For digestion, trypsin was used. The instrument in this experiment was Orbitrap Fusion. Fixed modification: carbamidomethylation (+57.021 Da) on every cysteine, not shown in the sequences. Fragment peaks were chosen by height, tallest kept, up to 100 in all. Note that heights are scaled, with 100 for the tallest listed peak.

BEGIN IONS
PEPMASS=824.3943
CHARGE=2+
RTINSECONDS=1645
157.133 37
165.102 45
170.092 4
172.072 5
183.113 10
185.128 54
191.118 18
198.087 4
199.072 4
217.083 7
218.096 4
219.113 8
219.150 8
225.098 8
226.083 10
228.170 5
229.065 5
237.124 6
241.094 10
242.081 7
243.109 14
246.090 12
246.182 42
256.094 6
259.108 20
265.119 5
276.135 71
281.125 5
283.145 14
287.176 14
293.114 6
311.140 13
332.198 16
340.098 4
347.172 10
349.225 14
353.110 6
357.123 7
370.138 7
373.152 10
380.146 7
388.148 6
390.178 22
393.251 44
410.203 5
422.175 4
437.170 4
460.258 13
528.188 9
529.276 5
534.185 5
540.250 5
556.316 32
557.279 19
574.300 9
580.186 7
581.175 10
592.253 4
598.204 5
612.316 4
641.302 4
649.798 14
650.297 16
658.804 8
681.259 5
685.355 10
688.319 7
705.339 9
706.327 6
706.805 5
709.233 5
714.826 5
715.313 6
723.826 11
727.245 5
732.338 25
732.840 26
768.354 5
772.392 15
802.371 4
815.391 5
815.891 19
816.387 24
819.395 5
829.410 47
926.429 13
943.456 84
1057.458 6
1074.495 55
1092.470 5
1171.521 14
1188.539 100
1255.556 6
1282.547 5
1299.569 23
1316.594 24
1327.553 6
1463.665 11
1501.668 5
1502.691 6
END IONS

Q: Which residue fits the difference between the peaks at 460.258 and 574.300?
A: For a gap of 114.042, the match is asparagine (N), with residue mass 114.043.

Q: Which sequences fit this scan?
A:
#1 LAFQNMNGSEYFVK (near certain, 99%)

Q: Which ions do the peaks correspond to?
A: y2 +VK 246.182, y3 +F 393.251, y4 +Y 556.316, y5 +E 685.355, y6 +S 772.392, y7 +G 829.410, y8 +N 943.456, y9 +M 1074.495, y10 +N 1188.539, y11 +Q 1316.594, y11²⁺ 658.804, y12 +F 1463.665, y12²⁺ 732.338, b2 +LA 185.128, b3 +F 332.198, b4 +Q 460.258, b5 +N 574.300, b6 +M 705.339, b7 +N 819.395, b10 +GSE 1092.470, b11 +Y 1255.556, b13 +FV 1501.668, y2-H2O 228.170, y8-NH3 926.429, y9-NH3 1057.458, y10-NH3 1171.521, y11-NH3 1299.569, y11-H2O²⁺ 649.798, y11-NH3²⁺ 650.297, y12-NH3²⁺ 723.826, b5-NH3 557.279, b6-NH3 688.319, a2 157.133, precursor-H2O²⁺ 815.391, precursor-NH3²⁺ 815.891, int. NG 172.072, int. AF-CO 191.118, int. SE-H2O 199.072, int. SE 217.083, int. NM-CO 218.096, int. AF 219.113, int. QN 243.109, int. NM 246.090, int. EY-CO 265.119, int. FQ 276.135, int. YF-CO 283.145, int. EY 293.114, int. YF 311.140, int. AFQ 347.172, int. SEY 380.146, int. NGSE 388.148, int. FQN 390.178, int. GSEY 437.170, y12²⁺ isotope 732.840, precursor-NH3²⁺ isotope 816.387

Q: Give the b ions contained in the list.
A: b2, b3, b4, b5, b6, b7, b10, b11 and b13.

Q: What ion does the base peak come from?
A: What appears at m/z 1188.539 is y10, namely the last 10 residues (NMNGSEYFVK), charge 1+.

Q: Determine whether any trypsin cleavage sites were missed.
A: No missed cleavages.